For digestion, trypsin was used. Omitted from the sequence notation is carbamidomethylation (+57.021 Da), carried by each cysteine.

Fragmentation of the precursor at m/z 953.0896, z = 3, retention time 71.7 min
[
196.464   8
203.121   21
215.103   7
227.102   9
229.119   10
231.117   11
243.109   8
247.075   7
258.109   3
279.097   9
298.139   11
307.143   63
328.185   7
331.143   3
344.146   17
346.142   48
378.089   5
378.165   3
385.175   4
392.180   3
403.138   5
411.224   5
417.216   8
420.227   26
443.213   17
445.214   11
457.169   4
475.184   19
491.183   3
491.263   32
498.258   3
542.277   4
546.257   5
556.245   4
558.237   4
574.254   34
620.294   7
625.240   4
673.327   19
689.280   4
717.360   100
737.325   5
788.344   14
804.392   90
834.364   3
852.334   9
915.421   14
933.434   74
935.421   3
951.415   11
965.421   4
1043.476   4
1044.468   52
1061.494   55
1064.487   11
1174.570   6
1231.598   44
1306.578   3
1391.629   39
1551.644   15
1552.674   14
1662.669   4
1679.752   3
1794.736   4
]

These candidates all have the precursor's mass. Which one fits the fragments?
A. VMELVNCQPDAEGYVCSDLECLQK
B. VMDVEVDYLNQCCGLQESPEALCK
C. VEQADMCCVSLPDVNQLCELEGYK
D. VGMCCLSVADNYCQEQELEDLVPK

B

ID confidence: confident
Matched peaks:
| m/z | ion |
|---|---|
| 203.12 | a2 |
| 215.10 | int(DV) |
| 227.10 | int(PE) |
| 229.12 | int(VE) |
| 231.12 | b2 |
| 243.11 | int(NQ) |
| 247.08 | int(MD) |
| 258.11 | int(QE) |
| 279.10 | int(DY) |
| 298.14 | int(PEA) |
| 307.14 | y2 |
| 328.19 | int(VEV) |
| 331.14 | int(CGL) |
| 344.15 | int(DVE) |
| 346.14 | b3 |
| 378.09 | int(CCG) |
| 378.17 | int(VDY) |
| 392.18 | int(DYL) |
| 403.14 | int(NQC) |
| 411.22 | int(PEAL) |
| 417.22 | a4 |
| 420.23 | y3 |
| 443.21 | int(DVEV) |
| 445.21 | b4 |
| 475.18 | int(MDVE) |
| 491.26 | y4 |
| 546.26 | a5 |
| 556.25 | b5-H2O |
| 574.25 | b5 |
| 673.33 | b6 |
| 717.36 | y6 |
| 788.34 | b7 |
| 804.39 | y7 |
| 915.42 | y8-H2O |
| 933.43 | y8 |
| 951.42 | b8 |
| 1043.48 | y9-H2O |
| 1044.47 | y9-NH3 |
| 1061.49 | y9 |
| 1064.49 | b9 |
| 1174.57 | y10 |
| 1231.60 | y11 |
| 1391.63 | y12 |
| 1551.64 | y13 |